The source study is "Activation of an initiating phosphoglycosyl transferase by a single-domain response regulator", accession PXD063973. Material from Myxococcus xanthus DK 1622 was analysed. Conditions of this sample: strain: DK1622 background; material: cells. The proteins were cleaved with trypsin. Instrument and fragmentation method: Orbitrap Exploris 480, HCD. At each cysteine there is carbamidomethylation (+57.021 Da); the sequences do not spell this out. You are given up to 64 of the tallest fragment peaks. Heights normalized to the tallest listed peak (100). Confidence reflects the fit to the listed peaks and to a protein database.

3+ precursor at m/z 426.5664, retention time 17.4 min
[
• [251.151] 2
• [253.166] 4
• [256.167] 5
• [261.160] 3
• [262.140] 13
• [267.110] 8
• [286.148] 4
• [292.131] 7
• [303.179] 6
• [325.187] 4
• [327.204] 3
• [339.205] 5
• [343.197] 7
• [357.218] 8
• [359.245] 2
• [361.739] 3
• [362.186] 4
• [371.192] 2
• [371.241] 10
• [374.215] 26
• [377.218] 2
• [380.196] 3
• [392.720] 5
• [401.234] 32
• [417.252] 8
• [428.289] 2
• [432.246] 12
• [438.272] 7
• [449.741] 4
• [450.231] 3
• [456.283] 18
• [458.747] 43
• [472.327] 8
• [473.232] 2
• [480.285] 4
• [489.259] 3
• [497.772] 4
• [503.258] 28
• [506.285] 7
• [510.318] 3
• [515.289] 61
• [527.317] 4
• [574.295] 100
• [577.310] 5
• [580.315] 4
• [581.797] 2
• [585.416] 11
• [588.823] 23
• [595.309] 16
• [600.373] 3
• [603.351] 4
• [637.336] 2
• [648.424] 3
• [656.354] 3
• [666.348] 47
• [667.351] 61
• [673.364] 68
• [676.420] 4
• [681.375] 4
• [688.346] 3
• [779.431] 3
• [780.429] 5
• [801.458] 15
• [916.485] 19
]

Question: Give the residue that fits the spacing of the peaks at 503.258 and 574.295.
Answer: Spacing 71.037 -> alanine (A), residue mass 71.037.

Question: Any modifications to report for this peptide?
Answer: No modifications to list.

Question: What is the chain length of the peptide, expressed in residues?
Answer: Peptide length = 11 residues.

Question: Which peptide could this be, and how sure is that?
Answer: TFIDKVAEAQR
Posterior probability: 99%

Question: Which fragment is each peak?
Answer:
mz,ion
261.160,int FI
286.148,y2-NH3
303.179,y2
343.197,int DKV
371.192,int VAEA
374.215,y3
392.720,y7-NH3(2+)
401.234,y7(2+)
449.741,y8-H2O(2+)
450.231,y8-NH3(2+)
456.283,int IDKV
458.747,y8(2+)
503.258,y4
506.285,y9-H2O(2+)
515.289,y9(2+)
574.295,y5
580.315,y10-NH3(2+)
588.823,y10(2+)
673.364,y6
801.458,y7
916.485,y8

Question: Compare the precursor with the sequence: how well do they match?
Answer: The calculated value is m/z 426.5665, and the resulting error is -0.1 ppm.